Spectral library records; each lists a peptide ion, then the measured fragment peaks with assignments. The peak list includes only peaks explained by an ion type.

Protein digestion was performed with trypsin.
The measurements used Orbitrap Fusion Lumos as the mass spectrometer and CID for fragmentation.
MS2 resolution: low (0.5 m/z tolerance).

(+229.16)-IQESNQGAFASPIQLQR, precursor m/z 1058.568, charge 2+
> 315.28;7 "a1"
> 343.32;18 "b1"
> 471.38;30 "b2"
> 544.39;17 "y4"
> 572.45;18 "a3"
> 600.42;41 "b3"
> 601.48;11 "b3 isotope"
> 687.41;17 "b4"
> 737.52;10 "y6-NH3"
> 754.55;100 "y6"
> 755.55;27 "y6 isotope"
> 801.50;28 "b5"
> 802.50;8 "b5 isotope"
> 841.57;88 "y7"
> 842.58;22 "y7 isotope"
> 912.63;52 "y8"
> 913.60;12 "y8 isotope"
> 929.57;59 "b6"
> 930.54;17 "b6 isotope"
> 986.58;47 "b7"
> 987.50;15 "b7 isotope"
> 1029.65;25 "a8"
> 1040.57;30 "b8-NH3"
> 1049.60;25 "precursor-H2O++"
> 1130.72;20 "y10"
> 1131.69;10 "y10 isotope"
> 1176.69;12 "a9"
> 1187.76;90 "y11"
> 1188.75;33 "y11 isotope"
> 1204.72;62 "b9"
> 1205.70;28 "b9 isotope"
> 1247.72;7 "a10"
> 1275.75;87 "b10"
> 1276.73;41 "b10 isotope"
> 1298.79;13 "y12-NH3"
> 1299.81;8 "y12-NH3 isotope"
> 1315.86;22 "y12"
> 1316.81;11 "y12 isotope"
> 1334.79;9 "a11"
> 1344.79;17 "b11-H2O"
> 1362.78;73 "b11"
> 1363.83;36 "b11 isotope"
> 1429.84;34 "y13"
> 1430.87;16 "y13 isotope"
> 1499.85;7 "y14-NH3"
> 1516.88;63 "y14"
> 1517.91;34 "y14 isotope"
> 1572.91;23 "b13"
> 1573.88;14 "b13 isotope"
> 1627.94;8 "y15-H2O"
> 1645.93;29 "y15"
> 1646.91;19 "y15 isotope"
> 1701.08;11 "b14"
> 1702.01;9 "b14 isotope"
> 1756.03;7 "y16-H2O"
> 1773.98;45 "y16"
> 1775.01;25 "y16 isotope"
> 1814.08;13 "b15"
> 1942.12;21 "b16"
> 1943.04;10 "b16 isotope"
Probability correct: 99%